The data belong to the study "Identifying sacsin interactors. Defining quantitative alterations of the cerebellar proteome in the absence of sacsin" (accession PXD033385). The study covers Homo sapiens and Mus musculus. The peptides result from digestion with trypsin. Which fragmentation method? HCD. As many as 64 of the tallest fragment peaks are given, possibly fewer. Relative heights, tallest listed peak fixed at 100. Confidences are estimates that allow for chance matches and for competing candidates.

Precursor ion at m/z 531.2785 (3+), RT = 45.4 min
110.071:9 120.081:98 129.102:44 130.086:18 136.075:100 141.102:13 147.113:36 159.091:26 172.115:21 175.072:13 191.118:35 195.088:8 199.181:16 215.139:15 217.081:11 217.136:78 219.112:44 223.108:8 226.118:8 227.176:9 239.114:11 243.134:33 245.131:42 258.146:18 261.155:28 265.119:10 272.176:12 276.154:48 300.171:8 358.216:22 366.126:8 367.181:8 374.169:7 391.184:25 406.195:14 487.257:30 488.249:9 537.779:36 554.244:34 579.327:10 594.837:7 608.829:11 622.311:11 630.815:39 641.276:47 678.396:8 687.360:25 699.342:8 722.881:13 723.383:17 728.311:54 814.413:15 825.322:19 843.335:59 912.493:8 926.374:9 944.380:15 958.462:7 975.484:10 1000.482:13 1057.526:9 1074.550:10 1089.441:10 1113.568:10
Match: FALWVGRTPTSDNK
Chance of being right: 99%
PTMs: none
Chemical formula: C72H110N20O21
Backbone bonds with an ion: 8 of 13
Precursor neutral mass: 1590.814 Da
Residues whose order the peaks leave open: G6-S11
Peak identities: y1+ (147.113), y2+ (261.155), y9+ (975.484), y9++ (488.249), y10+ (1074.550), y10++ (537.779), y11++ (630.815), y12++ (687.360), y13++ (722.881), b2+ (219.112), b11++ (608.829), y1-H2O+ (129.102), y1-NH3+ (130.086), y4-H2O++ (223.108), y9-NH3+ (958.462), y10-NH3+ (1057.526), y11-NH3++ (622.311), a2+ (191.118), Imm-F (120.081), Imm-W (159.091), y13++ M+1 (723.383)
Further peaks fit a co-eluting peptide: MLLEYTDSSYDEK, charge 3, m/z 531.90; its peaks: b2+ (245.131), y2+ (276.154), b3+ (358.216), y3+ (391.184), b4+ (487.257), y4+ (554.244), y5+ (641.276), y6+ (728.311), y7+ (843.335), y8+ (944.380)